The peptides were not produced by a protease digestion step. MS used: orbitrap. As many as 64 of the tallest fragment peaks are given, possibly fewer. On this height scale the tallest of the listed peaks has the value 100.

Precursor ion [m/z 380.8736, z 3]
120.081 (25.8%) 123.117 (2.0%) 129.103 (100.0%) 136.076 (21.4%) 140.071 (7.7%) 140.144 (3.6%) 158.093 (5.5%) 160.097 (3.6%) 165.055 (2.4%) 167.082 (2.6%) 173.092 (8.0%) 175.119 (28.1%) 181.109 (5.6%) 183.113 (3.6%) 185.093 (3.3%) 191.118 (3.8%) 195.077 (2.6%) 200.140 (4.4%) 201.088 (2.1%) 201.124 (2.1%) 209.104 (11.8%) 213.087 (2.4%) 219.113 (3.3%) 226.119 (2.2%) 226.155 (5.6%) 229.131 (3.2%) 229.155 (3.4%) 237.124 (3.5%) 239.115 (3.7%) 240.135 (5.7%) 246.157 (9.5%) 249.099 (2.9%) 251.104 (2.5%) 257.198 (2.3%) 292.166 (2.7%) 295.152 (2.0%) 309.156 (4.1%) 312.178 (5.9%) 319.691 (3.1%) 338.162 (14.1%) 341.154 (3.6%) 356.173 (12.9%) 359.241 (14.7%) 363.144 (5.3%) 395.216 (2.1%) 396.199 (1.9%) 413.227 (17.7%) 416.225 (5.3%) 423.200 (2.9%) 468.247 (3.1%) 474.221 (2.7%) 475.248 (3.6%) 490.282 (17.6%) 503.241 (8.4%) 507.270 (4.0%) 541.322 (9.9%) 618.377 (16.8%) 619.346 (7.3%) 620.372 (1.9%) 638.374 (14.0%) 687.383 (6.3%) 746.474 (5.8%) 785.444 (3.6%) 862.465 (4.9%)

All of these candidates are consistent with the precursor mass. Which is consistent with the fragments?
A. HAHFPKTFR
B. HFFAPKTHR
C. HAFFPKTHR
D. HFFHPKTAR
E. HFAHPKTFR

C
Series b and y, matched ions: 2 for A, 7 for B, 10 for C, 2 for D and 3 for E.

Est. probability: 99%
Peak assignments:
y1: 175.119
y2: 312.178
y3: 413.227
y4: 541.322
y5: 638.374
y5^2: 319.691
y6: 785.444
b2: 209.104
b3: 356.173
b4: 503.241
y1-NH3: 158.093
y2-NH3: 295.152
y3-H2O: 395.216
y3-NH3: 396.199
b3-H2O: 338.162
a2: 181.109
a4: 475.248
imm(F): 120.081
Probable co-eluting peptide: ETYKKMLAR, 3+, precursor 380.55. Ions: y2 246.157, y3 359.241, y4 490.282, y5 618.377, y6 746.474